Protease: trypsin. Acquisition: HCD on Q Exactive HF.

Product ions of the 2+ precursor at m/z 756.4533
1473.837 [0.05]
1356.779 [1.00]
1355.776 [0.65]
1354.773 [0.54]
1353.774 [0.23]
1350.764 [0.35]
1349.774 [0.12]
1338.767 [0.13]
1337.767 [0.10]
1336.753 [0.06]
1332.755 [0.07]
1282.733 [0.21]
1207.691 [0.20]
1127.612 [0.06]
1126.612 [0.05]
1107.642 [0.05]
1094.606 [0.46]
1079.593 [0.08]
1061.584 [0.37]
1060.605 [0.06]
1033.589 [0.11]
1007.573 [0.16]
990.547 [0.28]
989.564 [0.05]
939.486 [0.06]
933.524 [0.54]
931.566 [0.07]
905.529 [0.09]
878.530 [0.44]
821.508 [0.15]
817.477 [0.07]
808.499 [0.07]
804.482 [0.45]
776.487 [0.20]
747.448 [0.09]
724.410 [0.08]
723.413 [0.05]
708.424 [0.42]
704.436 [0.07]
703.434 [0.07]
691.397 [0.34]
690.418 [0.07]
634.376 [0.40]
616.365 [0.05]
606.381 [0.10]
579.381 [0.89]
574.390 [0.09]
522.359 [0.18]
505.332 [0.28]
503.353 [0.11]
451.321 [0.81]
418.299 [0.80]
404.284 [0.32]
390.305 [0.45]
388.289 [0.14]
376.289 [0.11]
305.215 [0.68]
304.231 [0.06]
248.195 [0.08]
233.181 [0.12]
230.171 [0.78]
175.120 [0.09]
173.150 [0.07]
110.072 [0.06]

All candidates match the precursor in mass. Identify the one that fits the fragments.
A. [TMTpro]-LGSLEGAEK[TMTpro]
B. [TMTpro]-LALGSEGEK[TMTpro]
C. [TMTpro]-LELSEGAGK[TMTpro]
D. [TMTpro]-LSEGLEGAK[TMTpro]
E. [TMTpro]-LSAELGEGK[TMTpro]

Option D.

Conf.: very strong, 99%
Annotation: y3+ at 579.38, y1+ at 451.32, b1+ at 418.30, whole tag at 305.22, b6+ at 933.52, y8+ at 1094.61, a1+ at 390.31, b5+ at 804.48, y6+ at 878.53, y4+ at 708.42, b3+ at 634.38, b8+ at 1061.58, b4+ at 691.40, b2+ at 505.33, b7+ at 990.55, a5+ at 776.49, y2+ at 522.36, y7+ at 1007.57, y5+ at 821.51, a8+ at 1033.59, a3+ at 606.38, precursor-H2O++ at 747.45, a6+ at 905.53, y4-H2O+ at 690.42, b3-H2O+ at 616.37, y7-H2O+ at 989.56